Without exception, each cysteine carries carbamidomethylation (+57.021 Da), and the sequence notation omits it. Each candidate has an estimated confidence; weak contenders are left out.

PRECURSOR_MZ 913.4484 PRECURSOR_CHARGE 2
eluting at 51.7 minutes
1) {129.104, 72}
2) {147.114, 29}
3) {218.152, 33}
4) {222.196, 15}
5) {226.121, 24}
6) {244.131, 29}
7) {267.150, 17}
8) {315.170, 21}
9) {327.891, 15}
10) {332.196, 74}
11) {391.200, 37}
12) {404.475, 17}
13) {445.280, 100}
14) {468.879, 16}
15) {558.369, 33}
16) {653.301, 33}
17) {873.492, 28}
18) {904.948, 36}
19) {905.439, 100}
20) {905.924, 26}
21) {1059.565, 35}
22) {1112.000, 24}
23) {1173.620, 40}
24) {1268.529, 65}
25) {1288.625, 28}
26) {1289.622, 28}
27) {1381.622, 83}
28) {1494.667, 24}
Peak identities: 147.114 y1 +K; 218.152 y2 +A; 332.196 y3 +N; 445.280 y4 +L; 558.369 y5 +I; 873.492 y7 +WE; 1059.565 y9 +GE; 1288.625 y11 +DN; 244.131 b2 +KD; 391.200 b3 +F; 653.301 b5 +FD; 1268.529 b10; 1381.622 b11 +I; 129.104 y1-H2O; 315.170 y3-NH3; 226.121 b2-H2O; 904.948 p-NH3++; 1289.622 y11 M+1
Shortlist:
1. KDFFDNGEWEILNAK | high, 99%
Modified residues: none
Formula: C84H120N20O26
Monoisotopic mass: 1824.8683 Da
Mass error: +7.7 ppm
Share of listed intensity explained: 73%
Cleavages seen: 11 of 14
Source protein: Neuronal acetylcholine receptor subunit beta-3 (CHRNB3, Q05901)
Neutral mass: 1824.882 Da
Residues the ladder does not order: K1-D2, G7-E8, W9-E10

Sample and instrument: Organism of origin: Homo sapiens. The digestion used trypsin. The method of fragmentation was HCD.